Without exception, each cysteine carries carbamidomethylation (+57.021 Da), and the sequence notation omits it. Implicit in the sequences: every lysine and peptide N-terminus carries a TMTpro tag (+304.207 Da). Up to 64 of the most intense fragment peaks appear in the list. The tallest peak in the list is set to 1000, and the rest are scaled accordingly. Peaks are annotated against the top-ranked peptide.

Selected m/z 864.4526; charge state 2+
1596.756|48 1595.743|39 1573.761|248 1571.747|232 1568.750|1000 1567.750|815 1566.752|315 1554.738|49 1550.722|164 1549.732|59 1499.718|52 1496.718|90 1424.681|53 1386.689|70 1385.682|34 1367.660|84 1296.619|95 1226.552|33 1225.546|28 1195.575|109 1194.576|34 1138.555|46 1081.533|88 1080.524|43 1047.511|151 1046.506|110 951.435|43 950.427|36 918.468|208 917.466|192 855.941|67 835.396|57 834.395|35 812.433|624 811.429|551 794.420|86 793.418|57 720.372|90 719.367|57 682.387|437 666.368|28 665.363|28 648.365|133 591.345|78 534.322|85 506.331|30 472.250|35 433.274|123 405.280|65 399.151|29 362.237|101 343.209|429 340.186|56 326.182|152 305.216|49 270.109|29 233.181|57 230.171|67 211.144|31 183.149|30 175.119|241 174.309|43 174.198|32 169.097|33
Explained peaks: 175.119 y(1); 343.209 y(3); 472.250 y(4); 682.387 y(6); 811.429 y(7); 1080.524 y(10); 1194.576 y(12); 362.237 b(1); 433.274 b(2); 534.322 b(3); 591.345 b(4); 648.365 b(5); 917.466 b(8); 1046.506 b(9); 1385.682 b(12); 326.182 y(3)-NH3; 665.363 y(6)-NH3; 793.418 y(7)-H2O; 1367.660 b(12)-H2O; 405.280 a(2); 506.331 a(3); 855.941 p-NH3(2+); 270.109 PGD internal; 340.186 EPL internal; 399.151 PGDE internal; 305.216 whole tag; 918.468 b(8) isotope
Likeliest peptide: GATGGPGDEPLEPAR 0.99
Mods: only the fixed ones
Elemental formula: C67[13C]7H119N19[15N]2O26
Precursor error: +5.5 ppm
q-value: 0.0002
From protein: LIM domain-containing protein ajuba (AJUBA, Q96IF1)
Position in protein: 51-65
Species: Homo sapiens
Precursor neutral mass: 1726.891 Da
Residues the ladder does not order: P6-D8, P10-L11, P13-A14

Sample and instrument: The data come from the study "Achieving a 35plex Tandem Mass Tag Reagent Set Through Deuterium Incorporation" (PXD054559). Derived from Homo sapiens. The sample: material: cells. Peptides were produced with trypsin as the protease. Fragment ions were generated by HCD.